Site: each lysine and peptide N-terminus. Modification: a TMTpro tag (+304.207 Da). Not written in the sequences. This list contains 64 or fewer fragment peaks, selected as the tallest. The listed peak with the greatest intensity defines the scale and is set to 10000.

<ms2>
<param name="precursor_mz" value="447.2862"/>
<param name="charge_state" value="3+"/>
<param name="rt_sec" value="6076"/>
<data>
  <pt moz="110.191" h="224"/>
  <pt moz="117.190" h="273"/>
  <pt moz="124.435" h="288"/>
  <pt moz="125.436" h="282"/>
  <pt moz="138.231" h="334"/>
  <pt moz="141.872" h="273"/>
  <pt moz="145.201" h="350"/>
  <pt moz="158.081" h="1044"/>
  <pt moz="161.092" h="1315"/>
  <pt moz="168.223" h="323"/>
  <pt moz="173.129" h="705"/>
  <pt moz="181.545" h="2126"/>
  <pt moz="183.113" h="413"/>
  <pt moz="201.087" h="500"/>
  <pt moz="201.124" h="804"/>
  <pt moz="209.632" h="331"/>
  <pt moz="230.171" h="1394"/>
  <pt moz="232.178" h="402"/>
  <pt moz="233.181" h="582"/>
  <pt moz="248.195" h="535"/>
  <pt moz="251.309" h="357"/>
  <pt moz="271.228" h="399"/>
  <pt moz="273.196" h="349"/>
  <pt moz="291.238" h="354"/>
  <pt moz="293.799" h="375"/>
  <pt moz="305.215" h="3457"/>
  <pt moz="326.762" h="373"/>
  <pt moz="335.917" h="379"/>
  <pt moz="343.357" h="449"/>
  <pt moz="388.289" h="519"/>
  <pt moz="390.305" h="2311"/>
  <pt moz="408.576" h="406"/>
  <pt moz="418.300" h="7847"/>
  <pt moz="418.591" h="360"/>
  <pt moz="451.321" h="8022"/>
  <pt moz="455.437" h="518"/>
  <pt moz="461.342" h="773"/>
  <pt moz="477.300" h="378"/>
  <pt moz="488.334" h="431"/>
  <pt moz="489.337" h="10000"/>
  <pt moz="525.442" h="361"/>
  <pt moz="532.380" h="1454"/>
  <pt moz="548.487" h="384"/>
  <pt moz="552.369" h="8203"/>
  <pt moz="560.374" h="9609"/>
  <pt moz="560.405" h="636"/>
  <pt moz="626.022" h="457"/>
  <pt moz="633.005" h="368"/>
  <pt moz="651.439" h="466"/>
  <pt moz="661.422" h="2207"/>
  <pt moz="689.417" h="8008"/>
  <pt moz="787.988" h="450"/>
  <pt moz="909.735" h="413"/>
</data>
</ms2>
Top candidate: LAAEVTK, 0.98
Molecular formula: C48[13C]14H108N10[15N]4O17
Precursor error: -0.0 ppm
Share of listed intensity explained: 78%
Bond coverage: 6 of 6
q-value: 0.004
Source protein: Tyrosine--tRNA ligase, mitochondrial (Yars2, Q8BYL4)
Protein positions: 344-350
Organism: Mus musculus
Order not fixed by the main ion series: none
Fragment assignments:
- 173.13: internal-VT-28
- 183.11: internal-VT-18
- 201.09: internal-AE
- 201.12: internal-VT
- 305.22: tag ion
- 390.31: a1
- 418.30: b1
- 451.32: y1
- 461.34: a2
- 489.34: b2
- 532.38: a3
- 552.37: y2
- 560.37: b3
- 651.44: y3
- 661.42: a4
- 689.42: b4

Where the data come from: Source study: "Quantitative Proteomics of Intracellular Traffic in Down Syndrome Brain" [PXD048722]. Origin (species): Mus musculus. The enzyme used for digestion was trypsin. Instrument used: Orbitrap Fusion.